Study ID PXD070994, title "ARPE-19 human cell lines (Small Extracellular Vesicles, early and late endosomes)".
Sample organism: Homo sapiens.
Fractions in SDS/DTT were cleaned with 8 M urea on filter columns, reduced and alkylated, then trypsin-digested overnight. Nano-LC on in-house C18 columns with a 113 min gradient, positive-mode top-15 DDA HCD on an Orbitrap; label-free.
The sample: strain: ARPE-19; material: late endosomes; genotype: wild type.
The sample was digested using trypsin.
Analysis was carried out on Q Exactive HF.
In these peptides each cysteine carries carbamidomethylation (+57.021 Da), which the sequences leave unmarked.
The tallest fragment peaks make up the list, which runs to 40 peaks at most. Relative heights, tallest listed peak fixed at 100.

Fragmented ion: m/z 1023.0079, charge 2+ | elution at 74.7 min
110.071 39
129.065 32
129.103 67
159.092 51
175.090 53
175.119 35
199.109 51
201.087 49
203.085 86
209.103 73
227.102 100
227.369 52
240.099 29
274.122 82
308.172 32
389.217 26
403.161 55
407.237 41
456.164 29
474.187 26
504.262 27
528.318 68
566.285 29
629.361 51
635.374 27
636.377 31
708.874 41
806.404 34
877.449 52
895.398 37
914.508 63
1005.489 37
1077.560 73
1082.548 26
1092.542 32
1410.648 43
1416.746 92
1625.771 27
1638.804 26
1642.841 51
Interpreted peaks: 528.318 is y5; 629.361 is y6 +T; 914.508 is y8 +WV; 1077.560 is y9 +Y; 1416.746 is y12 +PEI; 708.874 is y12++; 1642.841 is y14 +PE; 203.085 is b2 +AM; 274.122 is b3 +A; 403.161 is b4 +E; 129.103 is y1-H2O; 877.449 is y15-H2O++; 175.090 is a2; 199.109 is internal TP; 201.087 is internal AE; 227.102 is internal EP; 159.092 is imm W
Hits:
1) AMAEPEPEIYWVTPIGNK [90%]
Monoisotopic mass: 2043.9976 Da | Precursor error: +1.8 ppm | Explained intensity: 58% | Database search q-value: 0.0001 | Precursor neutral mass: 2044.001 Da